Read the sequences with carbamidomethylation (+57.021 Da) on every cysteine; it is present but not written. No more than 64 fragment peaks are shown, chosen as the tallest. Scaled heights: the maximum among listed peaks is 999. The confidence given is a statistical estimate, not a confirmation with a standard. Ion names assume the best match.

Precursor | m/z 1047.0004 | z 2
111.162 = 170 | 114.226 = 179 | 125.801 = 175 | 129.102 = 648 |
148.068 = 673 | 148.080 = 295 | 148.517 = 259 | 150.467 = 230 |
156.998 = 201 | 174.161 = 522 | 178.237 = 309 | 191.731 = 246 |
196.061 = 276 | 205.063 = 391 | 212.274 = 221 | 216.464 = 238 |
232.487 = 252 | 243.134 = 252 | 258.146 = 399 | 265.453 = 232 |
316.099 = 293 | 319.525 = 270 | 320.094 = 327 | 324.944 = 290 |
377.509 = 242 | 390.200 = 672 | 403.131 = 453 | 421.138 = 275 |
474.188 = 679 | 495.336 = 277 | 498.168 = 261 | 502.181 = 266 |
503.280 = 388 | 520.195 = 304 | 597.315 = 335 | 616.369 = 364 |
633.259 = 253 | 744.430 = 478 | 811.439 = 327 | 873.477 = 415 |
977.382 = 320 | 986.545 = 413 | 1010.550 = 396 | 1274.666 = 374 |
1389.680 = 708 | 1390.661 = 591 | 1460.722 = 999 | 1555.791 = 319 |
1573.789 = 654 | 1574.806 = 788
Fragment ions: 390.200 [y3], 503.280 [y4], 616.369 [y5], 744.430 [y7], 873.477 [y8], 986.545 [y9], 1573.789 [y14], 205.063 [b2], 320.094 [b3], 421.138 [b4], 129.102 [y1-H2O], 258.146 [y2-NH3], 1555.791 [y14-H2O], 403.131 [b4-H2O], 1574.806 [y14 isotope]
Candidate: M[+15.9949]GDTVEESELIEGALIDQK (prob. 99%)
Mods: oxidation on M1 | Precursor error: -0.9 ppm | Bond coverage: 10 of 18 | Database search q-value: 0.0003 | From protein: T-complex protein 1 subunit delta (cct-4, P47208) | Precursor neutral mass: 2091.986 Da | Order not fixed by the main ion series: M1-G2, E6-L10, G13-A14, D17-K19

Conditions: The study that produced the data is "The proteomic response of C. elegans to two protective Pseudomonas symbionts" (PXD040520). The sample was prepared from Caenorhabditis elegans. Sample conditions: material: whole body; genotype: wild type; treatment: Escherichia coli OP50 (control); time: 12 h post L4 (young adult); medium: peptone-free medium plates. Digestion protease: trypsin. Measured on Orbitrap Fusion Lumos (HCD).